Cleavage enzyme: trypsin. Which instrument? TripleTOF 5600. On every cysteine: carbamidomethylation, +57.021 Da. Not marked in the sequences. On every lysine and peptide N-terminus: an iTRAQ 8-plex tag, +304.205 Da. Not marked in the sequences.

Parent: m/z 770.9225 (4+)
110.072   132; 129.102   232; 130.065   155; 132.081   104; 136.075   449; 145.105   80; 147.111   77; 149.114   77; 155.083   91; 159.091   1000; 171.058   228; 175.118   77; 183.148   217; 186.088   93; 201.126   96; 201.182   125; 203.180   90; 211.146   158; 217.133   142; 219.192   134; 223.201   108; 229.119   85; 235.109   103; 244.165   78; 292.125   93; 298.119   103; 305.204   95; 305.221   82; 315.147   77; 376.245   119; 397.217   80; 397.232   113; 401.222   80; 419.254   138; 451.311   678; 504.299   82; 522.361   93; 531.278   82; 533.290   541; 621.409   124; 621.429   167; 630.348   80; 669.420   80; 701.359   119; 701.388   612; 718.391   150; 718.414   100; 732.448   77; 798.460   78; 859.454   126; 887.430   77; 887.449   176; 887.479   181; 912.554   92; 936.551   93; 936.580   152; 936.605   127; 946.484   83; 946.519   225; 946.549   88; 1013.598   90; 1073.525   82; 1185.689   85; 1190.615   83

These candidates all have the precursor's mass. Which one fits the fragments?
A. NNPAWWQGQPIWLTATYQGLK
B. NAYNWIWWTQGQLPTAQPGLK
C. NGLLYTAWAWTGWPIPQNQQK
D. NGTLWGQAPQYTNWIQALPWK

Selected: A, NNPAWWQGQPIWLTATYQGLK. Compare the matched b and y ions: 10 for A, 3 for B, 2 for C and 2 for D.

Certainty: 0.90
Matched peaks:
451.311,y1
621.429,y3
912.554,y5
1013.598,y6
1185.689,y8
419.254,b1
533.290,b2
630.348,b3
701.388,b4
887.479,b5
732.448,y4-17
183.148,PI-28 internal
186.088,QG internal
211.146,PI internal
315.147,WQ internal
401.222,WLT internal
136.075,immonium Y
159.091,immonium W